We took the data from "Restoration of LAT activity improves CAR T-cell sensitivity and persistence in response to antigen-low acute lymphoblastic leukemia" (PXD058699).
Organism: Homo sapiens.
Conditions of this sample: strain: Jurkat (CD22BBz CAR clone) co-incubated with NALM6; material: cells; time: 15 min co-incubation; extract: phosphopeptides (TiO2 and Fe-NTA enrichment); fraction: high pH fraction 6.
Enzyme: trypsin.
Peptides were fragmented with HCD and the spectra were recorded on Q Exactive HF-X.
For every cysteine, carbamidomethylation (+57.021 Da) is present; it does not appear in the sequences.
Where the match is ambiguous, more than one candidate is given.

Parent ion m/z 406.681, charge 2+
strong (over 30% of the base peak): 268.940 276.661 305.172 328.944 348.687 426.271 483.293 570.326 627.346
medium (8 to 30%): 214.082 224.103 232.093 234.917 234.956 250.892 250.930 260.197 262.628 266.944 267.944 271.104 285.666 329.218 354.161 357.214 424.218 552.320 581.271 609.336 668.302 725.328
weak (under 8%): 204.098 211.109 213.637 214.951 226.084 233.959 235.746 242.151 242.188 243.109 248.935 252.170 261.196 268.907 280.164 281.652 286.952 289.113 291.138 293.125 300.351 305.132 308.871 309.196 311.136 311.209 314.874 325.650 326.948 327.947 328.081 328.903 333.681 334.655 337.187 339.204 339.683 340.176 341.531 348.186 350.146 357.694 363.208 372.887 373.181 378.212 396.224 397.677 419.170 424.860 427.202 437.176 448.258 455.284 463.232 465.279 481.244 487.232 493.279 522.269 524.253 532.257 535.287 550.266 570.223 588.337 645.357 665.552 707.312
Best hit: SGSGPS[+79.9663]LK
Posterior probability: 99%
Competing matches: none
Calculated mass: 811.3477 Da
Matched intensity: 47%
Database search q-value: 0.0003
Protein match: Leukosialin (SPN, P16150)
Position in protein: 363-370
Organism: Homo sapiens
Measured neutral mass: 811.347 Da
Peaks accounted for: y2 at 260.197; y4 at 524.253; y4++ at 262.628; y5 at 581.271; y5++ at 291.138; y6 at 668.302; y6++ at 334.655; y7 at 725.328; b3 at 232.093; b4 at 289.113; y2-H2O at 242.188; y3-H3PO4 at 329.218; y4-H3PO4 at 426.271; y4-H3PO4++ at 213.637; y5-H3PO4 at 483.293; y5-H3PO4++ at 242.151; y6-H3PO4 at 570.326; y6-H3PO4++ at 285.666; y6-H2O++ at 325.650; y7-H3PO4 at 627.346; y7-H2O at 707.312; y7-H2O++ at 354.161; b3-H2O at 214.082; b4-H2O at 271.104; a3 at 204.098; precursor-H3PO4++ at 357.694; precursor-H2O++ at 397.677